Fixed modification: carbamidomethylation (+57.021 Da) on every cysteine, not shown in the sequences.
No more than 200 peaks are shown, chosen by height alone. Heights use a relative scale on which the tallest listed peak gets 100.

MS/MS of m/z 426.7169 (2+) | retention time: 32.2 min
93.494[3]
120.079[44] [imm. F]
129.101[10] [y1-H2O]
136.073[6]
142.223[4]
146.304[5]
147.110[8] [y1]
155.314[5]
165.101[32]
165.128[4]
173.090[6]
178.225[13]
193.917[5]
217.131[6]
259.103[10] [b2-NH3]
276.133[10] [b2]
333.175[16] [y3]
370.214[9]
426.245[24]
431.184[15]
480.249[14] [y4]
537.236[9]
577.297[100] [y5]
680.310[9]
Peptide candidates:
1. FQPFGEK	fairly high, 95%
Modified residues: none
Chemical formula: C41H57N9O11
Explained intensity: 58%
Backbone bonds with an ion: 4 of 6
Neutral mass: 851.419 Da
Order not fixed by the main ion series: F1-Q2, G5-E6

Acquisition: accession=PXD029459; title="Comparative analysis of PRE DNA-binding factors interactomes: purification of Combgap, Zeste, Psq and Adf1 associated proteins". Source organism: Drosophila melanogaster. Recorded for this sample: strain: S2 cells; material: nuclear extract; extract: immunoprecipitation eluate. The proteins had been digested by trypsin. The peptides were measured on Orbitrap Fusion Lumos.